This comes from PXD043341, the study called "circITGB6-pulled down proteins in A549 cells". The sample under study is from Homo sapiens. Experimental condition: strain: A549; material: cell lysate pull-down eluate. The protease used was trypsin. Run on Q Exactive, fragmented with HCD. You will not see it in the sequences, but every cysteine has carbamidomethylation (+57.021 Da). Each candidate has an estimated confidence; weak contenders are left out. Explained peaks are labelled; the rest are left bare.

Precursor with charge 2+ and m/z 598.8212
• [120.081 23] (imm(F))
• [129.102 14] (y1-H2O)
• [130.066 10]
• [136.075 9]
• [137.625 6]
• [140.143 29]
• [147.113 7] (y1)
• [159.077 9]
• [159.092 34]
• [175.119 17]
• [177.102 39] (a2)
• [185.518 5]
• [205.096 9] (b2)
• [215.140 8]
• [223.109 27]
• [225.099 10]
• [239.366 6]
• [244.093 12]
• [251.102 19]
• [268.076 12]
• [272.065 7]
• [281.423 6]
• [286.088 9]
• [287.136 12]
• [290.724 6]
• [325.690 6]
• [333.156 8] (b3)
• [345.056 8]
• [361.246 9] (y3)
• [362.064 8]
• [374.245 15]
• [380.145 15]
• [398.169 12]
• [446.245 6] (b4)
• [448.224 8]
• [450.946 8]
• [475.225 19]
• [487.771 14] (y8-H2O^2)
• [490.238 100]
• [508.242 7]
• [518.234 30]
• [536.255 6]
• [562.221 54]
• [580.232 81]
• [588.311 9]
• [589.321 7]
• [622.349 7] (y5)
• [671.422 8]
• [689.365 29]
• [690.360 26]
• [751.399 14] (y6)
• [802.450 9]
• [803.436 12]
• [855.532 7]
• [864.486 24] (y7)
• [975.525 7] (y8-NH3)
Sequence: GFQLENFTLK
Confidence: fairly confident
PTMs: none | Monoisotopic mass: 1195.6237 Da | Cleavages seen: 6 of 9 | Protein: Insulin-like growth factor 2 mRNA-binding protein 3 (IGF2BP3, O00425) | Protein positions: 141-150